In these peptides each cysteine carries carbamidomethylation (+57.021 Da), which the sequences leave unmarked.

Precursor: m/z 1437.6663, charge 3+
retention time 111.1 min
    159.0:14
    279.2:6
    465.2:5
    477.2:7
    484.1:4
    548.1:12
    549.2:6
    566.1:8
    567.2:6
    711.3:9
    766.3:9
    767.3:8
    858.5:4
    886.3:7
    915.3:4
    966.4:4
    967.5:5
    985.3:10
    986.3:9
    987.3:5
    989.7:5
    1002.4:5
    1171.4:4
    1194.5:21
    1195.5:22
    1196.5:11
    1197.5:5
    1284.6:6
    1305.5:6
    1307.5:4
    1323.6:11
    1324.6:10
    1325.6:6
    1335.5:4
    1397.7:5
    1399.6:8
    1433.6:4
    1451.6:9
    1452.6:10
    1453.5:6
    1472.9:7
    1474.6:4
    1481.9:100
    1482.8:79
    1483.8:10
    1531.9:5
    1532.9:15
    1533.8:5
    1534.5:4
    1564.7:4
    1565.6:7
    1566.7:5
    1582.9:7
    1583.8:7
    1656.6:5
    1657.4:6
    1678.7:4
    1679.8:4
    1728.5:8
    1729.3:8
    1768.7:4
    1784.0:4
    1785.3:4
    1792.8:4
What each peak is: y4 (477.2), y7 +SSD (766.3), y9 +TV (966.4), y11 +PM (1194.5), y12 +E (1323.6), y13 +K (1451.6), y14 +L (1564.7), y26^2 (1531.9), b2 +DY (279.2), b3 +W (465.2), b4 +T (566.1), y12-H2O (1305.5), y13-H2O (1433.6), b4-H2O (548.1), b5-H2O (711.3), a7 (886.3), imm(W) (159.0), y12 13C (1324.6), y13 13C (1452.6)
Candidates, best first:
  DYWTYQGSFTTPPCEECIVWLLLKEPMTVSSDQMAK - high, 90%
Calculated monoisotopic mass: 4309.9720 Da
Mass error: +1.2 ppm
Backbone bonds with an ion: 11 of 35
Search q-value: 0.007
Protein: Carbonic anhydrase 3 (CA3, P07451)
Position in protein: 189-224
Neutral mass: 4309.977 Da
Stretches of unproven order: D1-Y2, Y5-T10, T11-L22, P26-M27, T28-V29, S30-D32, Q33-K36

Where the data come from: Sample source (organism): Homo sapiens. Conditions of this sample: material: skeletal muscle biopsy; clinical group: healthy (no neuromuscular disorder); extract: whole tissue protein lysate, tryptic digest. For digestion, trypsin was used. Data were collected with HCD fragmentation on Orbitrap Fusion Lumos. The fragment scans are low resolution (about ±0.5 m/z).